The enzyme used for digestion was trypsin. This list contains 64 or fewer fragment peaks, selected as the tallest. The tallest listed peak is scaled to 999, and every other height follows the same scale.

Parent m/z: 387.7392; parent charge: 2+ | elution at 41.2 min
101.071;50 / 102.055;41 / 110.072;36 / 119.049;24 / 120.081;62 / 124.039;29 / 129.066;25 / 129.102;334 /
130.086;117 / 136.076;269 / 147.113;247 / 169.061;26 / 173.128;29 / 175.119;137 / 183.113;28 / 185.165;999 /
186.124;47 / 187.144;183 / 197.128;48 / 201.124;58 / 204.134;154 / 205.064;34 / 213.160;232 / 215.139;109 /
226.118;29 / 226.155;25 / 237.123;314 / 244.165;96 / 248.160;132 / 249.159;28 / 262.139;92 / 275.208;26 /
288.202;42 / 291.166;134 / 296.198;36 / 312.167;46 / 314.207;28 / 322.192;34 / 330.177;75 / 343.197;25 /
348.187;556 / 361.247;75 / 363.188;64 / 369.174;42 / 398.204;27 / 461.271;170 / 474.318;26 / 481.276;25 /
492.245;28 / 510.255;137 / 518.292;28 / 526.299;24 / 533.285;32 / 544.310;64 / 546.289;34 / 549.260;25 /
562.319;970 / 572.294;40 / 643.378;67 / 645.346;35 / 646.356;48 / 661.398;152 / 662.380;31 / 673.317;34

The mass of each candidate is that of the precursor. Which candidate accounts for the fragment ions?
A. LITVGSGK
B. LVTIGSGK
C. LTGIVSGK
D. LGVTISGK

B. Number of matched b and y ions: 5 for A, 8 for B, 5 for C and 4 for D.

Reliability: 99%
Peak annotations:
a2 185.165
y6 562.319
y4 348.187
y1-H2O 129.102
y1 147.113
b2 213.160
int(TI-CO) 187.144
y5 461.271
y2 204.134
y3 291.166
y1-NH3 130.086
int(TI) 215.139
y4-H2O 330.177
y7-H2O 643.378
y6-H2O 544.310
int(VT) 201.124
int(TI-H2O) 197.128
y2-H2O 186.124
b3-H2O 296.198
y7-H2O++ 322.192
int(VT-CO) 173.128
int(VT-H2O) 183.113
b3 314.207